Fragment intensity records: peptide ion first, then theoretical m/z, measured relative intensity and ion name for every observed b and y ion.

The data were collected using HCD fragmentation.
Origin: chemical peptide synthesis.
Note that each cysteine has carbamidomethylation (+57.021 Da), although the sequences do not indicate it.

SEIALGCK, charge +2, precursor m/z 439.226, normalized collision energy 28
147.113(4) (y1)|217.082(88) (b2)|239.128(1) (y4++)|274.647(1) (y5++)|307.143(10) (y2)|330.166(16) (b3)|331.189(6) (y6++)|364.165(40) (y3)|
401.203(8) (b4)|477.249(47) (y4)|514.287(1) (b5)|548.286(99) (y5)|661.370(100) (y6)|790.413(3) (y7)

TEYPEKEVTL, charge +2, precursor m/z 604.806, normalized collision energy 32
132.102(13) (y1)|231.098(100) (b2)|233.150(25) (y2)|394.161(7) (b3)|408.229(22) (y7++)|439.201(1) (b7++)|461.261(1) (y4)|489.761(9) (y8++)|
491.214(1) (b4)|539.259(1) (b9++)|589.356(10) (y5)|620.256(1) (b5)|718.398(9) (y6)|748.351(2) (b6)|815.451(49) (y7)|877.394(11) (b7)|
976.462(9) (b8)|978.514(20) (y8)|1077.510(2) (b9)

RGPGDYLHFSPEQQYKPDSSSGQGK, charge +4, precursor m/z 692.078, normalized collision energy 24
147.113(5) (y1)|204.134(9) (y2)|431.699(11) (y9++)|448.722(60) (b8++)|483.231(22) (b5)|495.746(4) (y10++)|522.257(25) (b9++)|538.255(3) (b14+++)|
545.925(6) (y15+++)|565.773(37) (b10++)|623.959(4) (y17+++)|635.308(5) (b16+++)|646.294(12) (b6)|650.310(13) (y7)|669.645(34) (y18+++)|678.820(24) (b12++)|
705.336(9) (y13++)|706.001(7) (b18+++)|742.849(15) (b13++)|759.378(43) (b7)|761.694(17) (y20+++)|806.879(44) (b14++)|818.384(41) (y15++)|854.726(6) (b23+++)|
861.900(40) (y16++)|862.390(100) (y9)|888.410(39) (b15++)|896.437(5) (b8)|935.434(41) (y17++)|952.458(6) (b16++)|1003.964(5) (y18++)

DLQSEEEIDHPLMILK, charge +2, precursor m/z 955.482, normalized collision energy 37
147.113(82) (y1)|229.118(83) (b2)|260.197(67) (y2)|357.177(42) (b3)|373.281(20) (y3)|444.209(10) (b4)|504.321(23) (y4)|617.405(17) (y5)|
714.458(100) (y6)|851.517(31) (y7)|966.544(20) (y8)|1196.507(11) (b10)|1208.671(15) (y10)|1337.713(14) (y11)|1406.643(15) (b12)|1537.684(10) (b13)|
1553.788(20) (y13)

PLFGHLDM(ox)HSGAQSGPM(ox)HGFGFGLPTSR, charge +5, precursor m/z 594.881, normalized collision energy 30
175.119(4) (y1)|211.144(14) (b2)|230.629(47) (y4++)|262.151(5) (y2)|287.171(1) (y5++)|358.213(2) (b3)|363.199(19) (y3)|415.234(1) (b4)|
427.201(1) (b12+++)|460.251(100) (y4)|469.887(2) (b13+++)|498.898(1) (b14+++)|532.753(3) (b9++)|552.293(3) (b5)|576.269(4) (b10++)|604.779(2) (b11++)|
630.357(5) (y6)|640.298(4) (b12++)|644.954(2) (b18+++)|663.961(6) (b19+++)|665.377(2) (b6)|704.327(6) (b13++)|712.984(4) (b20+++)|731.991(17) (b21+++)|
738.856(2) (y14++)|747.843(1) (b14++)|769.341(2) (y22+++)|776.354(3) (b15++)|777.425(1) (y7)|780.404(5) (b7)|781.014(6) (b22+++)|782.372(3) (y15++)|
800.021(22) (b23+++)|898.398(2) (b17++)|927.439(1) (b8)|1199.528(1) (b23++)

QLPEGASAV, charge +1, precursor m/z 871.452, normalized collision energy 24
242.150(1) (b2)|339.203(1) (b3)|404.214(2) (y5)|468.245(3) (b4)|525.267(2) (b5)|533.257(1) (y6)|596.304(14) (b6)|630.309(100) (y7)|
683.336(8) (b7)|743.393(2) (y8)|754.373(14) (b8)

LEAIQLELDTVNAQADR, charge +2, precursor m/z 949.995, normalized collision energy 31
175.119(28) (y1)|243.134(73) (b2)|290.146(8) (y2)|314.171(100) (b3)|361.183(14) (y3)|427.255(16) (b4)|489.242(10) (y4)|555.314(30) (b5)|
560.279(15) (y5)|668.398(11) (b6)|674.322(40) (y6)|773.390(18) (y7)|874.438(40) (y8)|989.465(58) (y9)|1102.549(66) (y10)|1231.591(69) (y11)|
1344.675(50) (y12)|1472.734(24) (y13)

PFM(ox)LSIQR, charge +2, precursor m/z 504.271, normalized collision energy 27
175.119(10) (y1)|245.128(47) (b2)|303.178(7) (y2)|382.210(5) (y6++)|392.164(42) (b3)|416.262(11) (y3)|455.744(29) (y7++)|503.294(55) (y4)|
505.248(10) (b4)|592.280(4) (b5)|616.378(72) (y5)|705.364(1) (b6)|763.413(100) (y6)|833.423(2) (b7)|910.482(52) (y7)

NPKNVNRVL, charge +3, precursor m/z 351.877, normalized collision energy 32
132.102(25) (y1)|212.103(4) (b2)|231.170(5) (y2)|300.695(1) (y5++)|340.198(15) (b3)|387.271(47) (y3)|412.230(2) (b7++)|421.764(11) (y7++)|
454.241(6) (b4)|470.290(8) (y8++)|501.314(100) (y4)|553.309(1) (b5)|600.383(21) (y5)|714.426(60) (y6)|842.521(14) (y7)

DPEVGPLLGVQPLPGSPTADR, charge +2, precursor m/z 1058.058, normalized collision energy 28
175.119(12) (y1)|213.087(4) (b2)|342.130(55) (b3)|441.198(23) (b4)|498.219(20) (b5)|559.283(18) (y5)|704.383(8) (y14++)|708.356(19) (b7)|
800.390(91) (y8)|809.452(28) (y16++)|821.440(57) (b8)|837.962(38) (y17++)|878.462(9) (b9)|977.530(26) (b10)|1010.527(100) (y10)|1105.589(29) (b11)|
1138.585(57) (y11)|1237.654(13) (y12)|1294.675(84) (y13)|1315.726(15) (b13)|1407.759(20) (y14)|1617.896(21) (y16)|1674.917(36) (y17)